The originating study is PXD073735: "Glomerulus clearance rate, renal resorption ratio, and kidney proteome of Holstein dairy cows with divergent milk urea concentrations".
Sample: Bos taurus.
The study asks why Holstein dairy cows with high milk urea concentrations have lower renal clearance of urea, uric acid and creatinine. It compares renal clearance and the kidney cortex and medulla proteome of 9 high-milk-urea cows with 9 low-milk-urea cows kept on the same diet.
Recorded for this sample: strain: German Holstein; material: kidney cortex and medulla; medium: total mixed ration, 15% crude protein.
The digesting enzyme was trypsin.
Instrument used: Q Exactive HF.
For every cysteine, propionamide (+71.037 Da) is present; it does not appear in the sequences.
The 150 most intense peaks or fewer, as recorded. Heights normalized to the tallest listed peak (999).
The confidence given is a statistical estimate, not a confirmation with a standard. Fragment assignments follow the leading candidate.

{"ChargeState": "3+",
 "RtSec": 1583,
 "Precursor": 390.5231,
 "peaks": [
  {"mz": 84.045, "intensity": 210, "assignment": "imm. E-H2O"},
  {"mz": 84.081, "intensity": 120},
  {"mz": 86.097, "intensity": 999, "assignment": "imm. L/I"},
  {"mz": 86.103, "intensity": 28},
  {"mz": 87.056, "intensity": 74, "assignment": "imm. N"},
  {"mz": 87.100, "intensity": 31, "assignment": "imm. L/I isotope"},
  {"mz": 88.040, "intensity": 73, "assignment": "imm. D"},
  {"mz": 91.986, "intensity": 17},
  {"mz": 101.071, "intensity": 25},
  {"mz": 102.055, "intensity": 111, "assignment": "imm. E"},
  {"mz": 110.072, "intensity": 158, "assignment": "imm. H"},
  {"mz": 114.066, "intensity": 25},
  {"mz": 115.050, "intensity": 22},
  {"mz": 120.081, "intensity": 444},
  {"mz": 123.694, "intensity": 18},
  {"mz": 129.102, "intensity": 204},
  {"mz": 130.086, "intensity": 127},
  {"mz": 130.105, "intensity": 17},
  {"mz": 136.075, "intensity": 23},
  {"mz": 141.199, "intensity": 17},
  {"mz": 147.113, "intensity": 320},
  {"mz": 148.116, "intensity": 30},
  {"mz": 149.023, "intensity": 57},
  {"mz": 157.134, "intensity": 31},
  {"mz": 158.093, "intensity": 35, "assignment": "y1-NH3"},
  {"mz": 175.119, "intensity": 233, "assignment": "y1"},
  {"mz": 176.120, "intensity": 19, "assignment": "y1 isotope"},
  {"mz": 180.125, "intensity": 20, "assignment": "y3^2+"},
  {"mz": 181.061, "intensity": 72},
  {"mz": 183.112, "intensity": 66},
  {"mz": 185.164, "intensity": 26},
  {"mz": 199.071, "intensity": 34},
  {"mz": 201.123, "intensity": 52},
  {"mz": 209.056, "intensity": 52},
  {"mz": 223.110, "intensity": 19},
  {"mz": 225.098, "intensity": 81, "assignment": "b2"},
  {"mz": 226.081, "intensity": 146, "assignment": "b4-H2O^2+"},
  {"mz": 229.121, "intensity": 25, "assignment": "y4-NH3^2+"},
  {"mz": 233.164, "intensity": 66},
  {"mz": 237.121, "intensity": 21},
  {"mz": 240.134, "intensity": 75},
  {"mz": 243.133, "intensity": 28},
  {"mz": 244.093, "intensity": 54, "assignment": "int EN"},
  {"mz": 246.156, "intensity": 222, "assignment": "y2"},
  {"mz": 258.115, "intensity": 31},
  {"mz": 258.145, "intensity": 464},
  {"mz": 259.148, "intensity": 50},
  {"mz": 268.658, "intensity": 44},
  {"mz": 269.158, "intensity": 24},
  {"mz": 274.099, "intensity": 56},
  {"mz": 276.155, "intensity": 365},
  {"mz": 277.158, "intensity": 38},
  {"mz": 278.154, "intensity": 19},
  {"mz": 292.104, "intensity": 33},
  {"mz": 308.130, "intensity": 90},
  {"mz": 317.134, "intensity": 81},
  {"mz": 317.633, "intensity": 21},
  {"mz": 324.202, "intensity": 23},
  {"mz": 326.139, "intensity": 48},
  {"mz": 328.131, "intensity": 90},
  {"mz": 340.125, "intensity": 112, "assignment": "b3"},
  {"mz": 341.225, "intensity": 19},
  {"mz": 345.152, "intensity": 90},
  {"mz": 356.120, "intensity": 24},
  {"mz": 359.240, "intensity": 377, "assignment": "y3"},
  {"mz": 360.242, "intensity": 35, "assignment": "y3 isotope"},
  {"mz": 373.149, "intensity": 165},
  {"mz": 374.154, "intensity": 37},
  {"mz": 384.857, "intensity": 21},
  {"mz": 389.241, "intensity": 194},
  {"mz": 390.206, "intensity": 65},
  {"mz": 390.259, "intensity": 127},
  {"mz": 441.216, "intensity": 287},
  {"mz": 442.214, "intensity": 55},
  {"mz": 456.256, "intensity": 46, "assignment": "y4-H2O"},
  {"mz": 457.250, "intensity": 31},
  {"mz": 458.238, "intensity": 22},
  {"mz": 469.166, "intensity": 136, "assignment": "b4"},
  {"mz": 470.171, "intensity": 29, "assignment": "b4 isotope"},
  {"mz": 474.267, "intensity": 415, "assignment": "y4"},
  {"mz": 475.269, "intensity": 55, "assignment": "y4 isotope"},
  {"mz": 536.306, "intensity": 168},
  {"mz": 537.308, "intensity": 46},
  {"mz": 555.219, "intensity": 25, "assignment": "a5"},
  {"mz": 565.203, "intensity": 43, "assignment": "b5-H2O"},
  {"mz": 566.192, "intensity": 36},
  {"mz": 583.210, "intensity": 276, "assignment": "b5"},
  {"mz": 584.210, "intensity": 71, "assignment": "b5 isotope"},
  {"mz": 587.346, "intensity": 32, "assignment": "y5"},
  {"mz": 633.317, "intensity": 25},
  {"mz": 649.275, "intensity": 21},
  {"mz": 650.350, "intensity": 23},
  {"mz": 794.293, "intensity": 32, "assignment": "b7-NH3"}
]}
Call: HSDENLDLAR - 0.99
Modified residues: none | Molecular formula: C47H76N16O19 | Precursor error: +0.2 ppm | From protein: Lon protease homolog, mitochondrial (LONP1, Q59HJ6) | Species: Bos taurus